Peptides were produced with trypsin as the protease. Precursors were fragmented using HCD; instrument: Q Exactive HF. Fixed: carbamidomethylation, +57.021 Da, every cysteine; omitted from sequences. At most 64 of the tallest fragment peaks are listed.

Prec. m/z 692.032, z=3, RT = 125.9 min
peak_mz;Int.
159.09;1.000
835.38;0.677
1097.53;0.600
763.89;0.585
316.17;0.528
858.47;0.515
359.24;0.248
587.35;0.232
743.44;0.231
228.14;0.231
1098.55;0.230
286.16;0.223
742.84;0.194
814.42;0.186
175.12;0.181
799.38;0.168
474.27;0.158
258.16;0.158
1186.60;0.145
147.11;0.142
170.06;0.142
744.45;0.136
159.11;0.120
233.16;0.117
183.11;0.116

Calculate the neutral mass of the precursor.
Subtract 1.00728 from the m/z and multiply the result by 3: 2073.074 Da.

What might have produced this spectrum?
VSFLTPDKDNVDGVLDAIR
How sure: 0.99
Next best: none

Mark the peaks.
159.11 (a(2)); 175.12 (y(1)); 316.17 (b(3)-H2O); 359.24 (y(3)); 474.27 (y(4)); 587.35 (y(5)); 743.44 (y(7)); 763.89 (y(14) 2+); 814.42 (y(15) 2+); 858.47 (y(8)); 1186.60 (y(11))

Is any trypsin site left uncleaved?
Missed after K8; count 1.

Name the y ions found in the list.
y1, y3, y4, y5, y7, y8, y11, y14 and y15.

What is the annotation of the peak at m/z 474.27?
The ion observed at m/z 474.27 is y(4). It represents the last 4 residues (DAIR), charge 1+.